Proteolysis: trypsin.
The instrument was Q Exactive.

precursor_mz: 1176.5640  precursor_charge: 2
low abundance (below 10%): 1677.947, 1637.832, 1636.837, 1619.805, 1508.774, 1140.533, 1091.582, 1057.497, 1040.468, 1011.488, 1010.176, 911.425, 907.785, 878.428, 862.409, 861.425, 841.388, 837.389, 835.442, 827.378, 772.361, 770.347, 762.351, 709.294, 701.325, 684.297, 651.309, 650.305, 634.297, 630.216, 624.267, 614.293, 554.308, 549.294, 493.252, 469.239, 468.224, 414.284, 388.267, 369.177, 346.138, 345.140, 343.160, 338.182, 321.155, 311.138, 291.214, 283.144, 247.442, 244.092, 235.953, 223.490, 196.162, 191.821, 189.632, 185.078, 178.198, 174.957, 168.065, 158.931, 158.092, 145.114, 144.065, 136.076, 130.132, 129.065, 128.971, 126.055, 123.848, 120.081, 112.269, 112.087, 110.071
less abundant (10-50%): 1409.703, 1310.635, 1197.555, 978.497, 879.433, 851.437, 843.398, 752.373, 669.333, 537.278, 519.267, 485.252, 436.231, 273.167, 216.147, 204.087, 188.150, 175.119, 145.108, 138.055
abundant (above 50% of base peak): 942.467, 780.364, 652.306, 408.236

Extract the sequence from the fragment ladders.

Neutral mass 2351.113 Da (precursor m/z 1176.5640, 2+).

We read the y series from the C-terminus, starting from water plus a proton (19.018):
y1 175.119: +156.101 = R
y2 338.182: +163.063 = Y
y3 485.252: +147.070 = F
y4 614.293: +129.041 = E
y5 701.325: +87.032 = S
y6 772.361: +71.036 = A
y7 843.398: +71.037 = A
y8 942.467: +99.069 = V
y9 1057.497: +115.030 = D
Intact peptide (MH+) less the final y ion: 1294.62 = unidentified residues

b ladder (N-terminus first), start = proton (1.007):
b1 216.147: +215.140 = A with the terminal +144.10
b2 273.167: +57.020 = G
b3 436.231: +163.064 = Y
b4 537.278: +101.047 = T
b5 652.306: +115.028 = D
b6 780.364: +128.058 = Q
b7 879.433: +99.069 = V
b8 978.497: +99.064 = V
b9 1091.582: +113.085 = L/I

Given the precursor mass, the b ion at 1091.582 and the y ion at 1057.497 break bonds that are 204.05 apart: possibly G + M(+15.99)

Sequence with mass gaps: [iTRAQ4plex]-AGYTDQVVL(204.05 Da)DVAASEFYR. L = Leu or Ile.

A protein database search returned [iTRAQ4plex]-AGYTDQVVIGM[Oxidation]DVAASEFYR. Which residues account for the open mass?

204.05: GM[Oxidation], 204.057 by calculation
Whole peptide: calculated 2351.123 Da, measured 2351.113.

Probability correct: 99%
Identified fragments:
- 175.119: y1
- 338.182: y2
- 485.252: y3
- 614.293: y4
- 701.325: y5
- 772.361: y6
- 843.398: y7
- 942.467: y8
- 1057.497: y9
- 216.147: b1
- 273.167: b2
- 436.231: b3
- 537.278: b4
- 652.306: b5
- 780.364: b6
- 879.433: b7
- 978.497: b8
- 1091.582: b9
- 158.092: y1-NH3
- 321.155: y2-NH3
- 468.224: y3-NH3
- 684.297: y5-NH3
- 1140.533: y10-CH4SO
- 1197.555: y11-CH4SO
- 1310.635: y12-CH4SO
- 1409.703: y13-CH4SO
- 1508.774: y14-CH4SO
- 1636.837: y15-CH4SO
- 519.267: b4-H2O
- 634.297: b5-H2O
- 762.351: b6-H2O
- 861.425: b7-H2O
- 862.409: b7-NH3
- 188.150: a1
- 408.236: a3
- 752.373: a6
- 851.437: a7
- 244.092: internal DQ
- 283.144: internal FY-CO
- 311.138: internal FY
- 343.160: internal DQV
- 345.140: internal TDQ
- 112.087: immonium R-NH3
- 120.081: immonium F
- 136.076: immonium Y
- 145.108: cleaved tag
- 1637.832: y15-CH4SO 13C